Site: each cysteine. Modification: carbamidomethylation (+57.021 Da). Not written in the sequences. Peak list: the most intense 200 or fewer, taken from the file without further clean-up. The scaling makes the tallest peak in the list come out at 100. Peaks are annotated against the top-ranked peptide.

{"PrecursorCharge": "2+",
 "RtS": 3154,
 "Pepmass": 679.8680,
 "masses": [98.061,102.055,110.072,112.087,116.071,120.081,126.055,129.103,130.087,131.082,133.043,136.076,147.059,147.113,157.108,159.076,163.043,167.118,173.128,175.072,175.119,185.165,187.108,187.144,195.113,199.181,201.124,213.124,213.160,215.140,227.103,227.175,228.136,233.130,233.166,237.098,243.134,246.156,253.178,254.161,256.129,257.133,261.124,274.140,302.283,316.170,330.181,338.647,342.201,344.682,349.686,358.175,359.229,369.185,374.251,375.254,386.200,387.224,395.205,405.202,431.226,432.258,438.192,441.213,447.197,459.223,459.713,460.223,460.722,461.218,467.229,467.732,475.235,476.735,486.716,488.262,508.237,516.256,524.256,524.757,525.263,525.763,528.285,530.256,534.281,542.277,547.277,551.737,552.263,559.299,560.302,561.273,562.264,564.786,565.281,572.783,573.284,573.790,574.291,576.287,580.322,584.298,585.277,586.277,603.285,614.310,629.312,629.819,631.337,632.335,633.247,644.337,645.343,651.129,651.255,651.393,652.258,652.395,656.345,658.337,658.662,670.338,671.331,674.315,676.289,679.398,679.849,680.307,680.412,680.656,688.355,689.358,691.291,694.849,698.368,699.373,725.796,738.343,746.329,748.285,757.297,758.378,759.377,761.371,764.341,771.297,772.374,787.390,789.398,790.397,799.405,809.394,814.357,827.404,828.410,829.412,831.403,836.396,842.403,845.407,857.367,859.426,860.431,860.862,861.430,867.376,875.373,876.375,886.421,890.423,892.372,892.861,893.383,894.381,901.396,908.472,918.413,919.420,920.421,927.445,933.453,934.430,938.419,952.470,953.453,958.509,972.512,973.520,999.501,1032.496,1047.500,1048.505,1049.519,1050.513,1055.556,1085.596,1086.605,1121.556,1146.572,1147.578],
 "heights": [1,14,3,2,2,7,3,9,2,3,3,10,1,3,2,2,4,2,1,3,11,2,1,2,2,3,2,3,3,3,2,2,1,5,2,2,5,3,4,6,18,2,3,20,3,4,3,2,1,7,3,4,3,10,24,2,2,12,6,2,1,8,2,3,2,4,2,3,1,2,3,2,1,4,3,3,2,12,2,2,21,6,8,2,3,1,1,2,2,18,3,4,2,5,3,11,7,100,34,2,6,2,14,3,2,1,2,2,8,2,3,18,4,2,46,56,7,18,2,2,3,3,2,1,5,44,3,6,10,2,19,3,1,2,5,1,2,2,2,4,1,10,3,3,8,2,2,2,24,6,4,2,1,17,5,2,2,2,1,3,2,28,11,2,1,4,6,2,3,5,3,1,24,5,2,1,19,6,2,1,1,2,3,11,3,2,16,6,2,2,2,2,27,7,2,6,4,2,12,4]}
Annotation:
imm. R-NH3: 112.087
y1-H2O: 157.108
b2: 175.072
y1: 175.119
b3-H2O: 256.129
b3-H2O 13C: 257.133
b3: 274.140
a4: 359.229
b4: 387.224
y4: 432.258
y5-NH3: 530.256
y6: 644.337
y6 13C: 645.343
b7-NH3: 698.368
b7-NH3 13C: 699.373
y7: 758.378
y7 13C: 759.377
y8-NH3: 842.403
y8: 859.426
y8 13C: 860.431
y8 13C2: 861.430
y9: 972.512
y9 13C: 973.520
y10: 1085.596
y10 13C: 1086.605
Likeliest peptide: SSVLITNPDGSLR
Conf.: confident
Lower-ranked matches: none in contention
Mods: none
Theoretical neutral mass: 1357.7201 Da
Backbone bonds with an ion: 8 of 12
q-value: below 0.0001
Protein's organism: Ectocarpus siliculosus
Order not fixed by the main ion series: P8-D9, G10-L12

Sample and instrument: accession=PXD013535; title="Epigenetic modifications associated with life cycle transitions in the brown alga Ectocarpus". Species: Ectocarpus siliculosus. Conditions of this sample: strain: Ec32; material: histones from isolated nuclei; extract: acid-extracted histones, SDS-PAGE gel band, protease digest. Peptides were generated by digestion with trypsin. For these measurements the instrument was Q Exactive HF-X and fragmentation was done by HCD.